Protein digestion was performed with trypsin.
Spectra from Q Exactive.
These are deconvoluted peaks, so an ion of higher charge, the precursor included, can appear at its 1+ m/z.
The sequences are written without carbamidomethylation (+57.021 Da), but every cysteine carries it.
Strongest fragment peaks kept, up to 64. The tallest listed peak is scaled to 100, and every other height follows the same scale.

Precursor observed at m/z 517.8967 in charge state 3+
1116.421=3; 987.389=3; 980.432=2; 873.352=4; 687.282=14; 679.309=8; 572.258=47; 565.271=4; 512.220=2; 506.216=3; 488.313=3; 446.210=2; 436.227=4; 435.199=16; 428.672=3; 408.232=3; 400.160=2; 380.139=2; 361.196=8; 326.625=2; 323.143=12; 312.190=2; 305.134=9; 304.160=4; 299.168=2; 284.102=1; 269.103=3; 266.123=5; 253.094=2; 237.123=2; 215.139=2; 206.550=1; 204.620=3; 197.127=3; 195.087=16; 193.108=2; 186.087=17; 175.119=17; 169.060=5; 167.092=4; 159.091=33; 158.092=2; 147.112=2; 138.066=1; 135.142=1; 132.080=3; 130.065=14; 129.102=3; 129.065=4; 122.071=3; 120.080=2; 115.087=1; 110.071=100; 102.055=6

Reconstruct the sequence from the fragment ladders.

The neutral mass calculated from the precursor m/z 517.8967 and charge 3+ is 1550.668 Da.

Take water plus a proton (19.018) as the start and read the y series from the C-terminus:
y1 175.119: +156.101 = R
y2 304.160: +129.041 = E
y3 435.199: +131.039 = M
y4 572.258: +137.059 = H
y5 687.282: +115.024 = D
y6 873.352: +186.070 = W
y7 987.389: +114.037 = N
Final y -> MH+: 564.29 = a gap that this step does not resolve

Reading from the N-terminal end, the b series starts at a proton (1.007):
b2 195.087: +194.080 = a gap consistent with G + H
b3 323.143: +128.056 = Q
b4 436.227: +113.084 = L/I
b5 565.271: +129.044 = E
b6 679.309: +114.038 = N
b8 980.432: +301.123 = a gap consistent with D + W

Putting the steps together: [194.080 Da]QLENWDHMER. This is not a full sequence. L is written for L/I.

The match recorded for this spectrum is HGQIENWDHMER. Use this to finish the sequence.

HG weighs 194.080, for the gap of 194.080.
Peptide mass: 1550.668 Da (calculated).

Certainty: confident
Assignments: 102.055 (immonium E), 110.071 (immonium H), 158.092 (y1-NH3), 159.091 (immonium W), 167.092 (a2), 175.119 (y1), 186.087 (int(GQ)), 195.087 (b2), 269.103 (int(HM)), 299.168 (int(GQI)), 304.160 (y2), 305.134 (b3-H2O), 323.143 (b3), 408.232 (a4), 428.672 (y6-NH3 2+), 435.199 (y3), 436.227 (b4), 512.220 (prec-NH3 3+), 565.271 (b5), 572.258 (y4), 679.309 (b6), 687.282 (y5), 873.352 (y6), 980.432 (b8), 987.389 (y7)